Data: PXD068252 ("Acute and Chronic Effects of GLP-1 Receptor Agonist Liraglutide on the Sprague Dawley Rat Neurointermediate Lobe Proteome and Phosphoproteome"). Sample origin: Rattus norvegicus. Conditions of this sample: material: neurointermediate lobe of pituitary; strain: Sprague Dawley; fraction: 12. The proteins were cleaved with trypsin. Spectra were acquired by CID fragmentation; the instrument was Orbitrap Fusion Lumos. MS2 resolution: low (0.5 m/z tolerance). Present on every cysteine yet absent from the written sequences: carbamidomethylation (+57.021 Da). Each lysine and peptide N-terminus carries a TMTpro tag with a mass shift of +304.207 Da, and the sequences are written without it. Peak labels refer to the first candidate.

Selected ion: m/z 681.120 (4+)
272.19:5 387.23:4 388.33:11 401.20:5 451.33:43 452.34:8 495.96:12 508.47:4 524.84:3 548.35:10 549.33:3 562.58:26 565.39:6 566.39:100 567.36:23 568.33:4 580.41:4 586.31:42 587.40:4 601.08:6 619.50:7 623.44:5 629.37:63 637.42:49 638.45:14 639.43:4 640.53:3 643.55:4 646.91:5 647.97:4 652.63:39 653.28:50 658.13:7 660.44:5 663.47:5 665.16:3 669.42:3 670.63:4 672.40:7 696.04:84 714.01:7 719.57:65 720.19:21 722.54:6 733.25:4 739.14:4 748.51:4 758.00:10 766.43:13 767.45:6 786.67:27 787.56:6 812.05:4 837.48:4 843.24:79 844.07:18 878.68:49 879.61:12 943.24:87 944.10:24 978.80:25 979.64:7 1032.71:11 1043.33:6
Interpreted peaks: [(451.33, "y1"), (566.39, "y2"), (637.42, "y3"), (766.43, "y4"), (837.48, "y5"), (495.96, "b6^2"), (658.13, "b9^2"), (722.54, "b10^2"), (786.67, "b11^2"), (843.24, "b12^2"), (878.68, "b13^2"), (943.24, "b14^2"), (978.80, "b15^2"), (548.35, "y2-H2O"), (748.51, "y4-H2O"), (452.34, "y1 iso1"), (567.36, "y2 iso1"), (638.45, "y3 iso1"), (767.45, "y4 iso1")]
Top candidate: ELSAERPLNEQIAEAEADK [0.99]
Mods: only the fixed ones
Calculated mass: 2720.4478 Da
Bonds covered: 11 of 18
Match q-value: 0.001